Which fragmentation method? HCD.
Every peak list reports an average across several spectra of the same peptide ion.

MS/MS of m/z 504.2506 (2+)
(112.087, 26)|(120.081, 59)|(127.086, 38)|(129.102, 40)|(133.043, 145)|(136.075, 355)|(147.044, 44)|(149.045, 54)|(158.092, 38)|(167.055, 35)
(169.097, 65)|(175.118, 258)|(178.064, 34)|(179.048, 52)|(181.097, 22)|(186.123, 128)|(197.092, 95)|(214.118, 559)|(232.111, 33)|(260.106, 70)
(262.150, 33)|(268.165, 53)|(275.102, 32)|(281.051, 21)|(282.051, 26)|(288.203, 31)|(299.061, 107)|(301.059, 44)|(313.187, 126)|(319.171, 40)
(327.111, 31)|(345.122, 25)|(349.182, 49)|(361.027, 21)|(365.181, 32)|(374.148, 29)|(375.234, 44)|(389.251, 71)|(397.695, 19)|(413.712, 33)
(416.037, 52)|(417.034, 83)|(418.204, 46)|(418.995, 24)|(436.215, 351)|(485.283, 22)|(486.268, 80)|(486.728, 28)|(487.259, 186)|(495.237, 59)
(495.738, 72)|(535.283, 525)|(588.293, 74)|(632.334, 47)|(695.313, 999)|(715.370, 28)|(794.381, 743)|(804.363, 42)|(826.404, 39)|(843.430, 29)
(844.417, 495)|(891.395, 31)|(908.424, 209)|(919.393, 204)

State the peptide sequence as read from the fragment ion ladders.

Precursor m/z 504.2506 at 2+ works out to 1006.487 Da neutral mass.

The y series is read from the C-terminus and starts from water plus a proton (19.018):
y1 175.118: +156.100 = R
y2 262.150: +87.032 = S
y3 349.182: +87.032 = S
y4 436.215: +87.033 = S
y5 535.283: +99.068 = V
y? 695.313: +160.030 = a gap that may be C + G (this step gives no order)
y? 794.381: +99.068 = V
y? 908.424: +114.043 = N
Last y ion to MH+: 99.07 = V

We read the b series from the N-terminus, starting from a proton (1.007):
b2 214.118: +213.111 = a gap that may be G + R, or N + V (this step gives no order)
b3 313.187: +99.069 = V

Result: VNV[160.030]VSSSR, incomplete where a mass is shown.

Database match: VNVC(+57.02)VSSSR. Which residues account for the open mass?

C(+57.02) weighs 160.031, for the gap of 160.030.
Total: 1006.487 Da calculated, 1006.487 Da from the precursor.

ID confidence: 99%
Ion assignments:
| m/z | ion |
|---|---|
| 112.087 | imm. R-NH3 |
| 133.043 | imm. C(cam) |
| 158.092 | y1-NH3 |
| 175.118 | y1 |
| 186.123 | a2 |
| 197.092 | b2-NH3 |
| 214.118 | b2 |
| 232.111 | internal VC(+57.02)-CO |
| 260.106 | internal VC(+57.02) |
| 262.150 | y2 |
| 313.187 | b3 |
| 349.182 | y3 |
| 374.148 | internal NVC(+57.02) |
| 397.695 | y7(2+) |
| 418.204 | y4-H2O |
| 436.215 | y4 |
| 495.738 | p-NH3(2+) |
| 535.283 | y5 |
| 695.313 | y6 |
| 794.381 | y7 |
| 891.395 | y8-NH3 |
| 908.424 | y8 |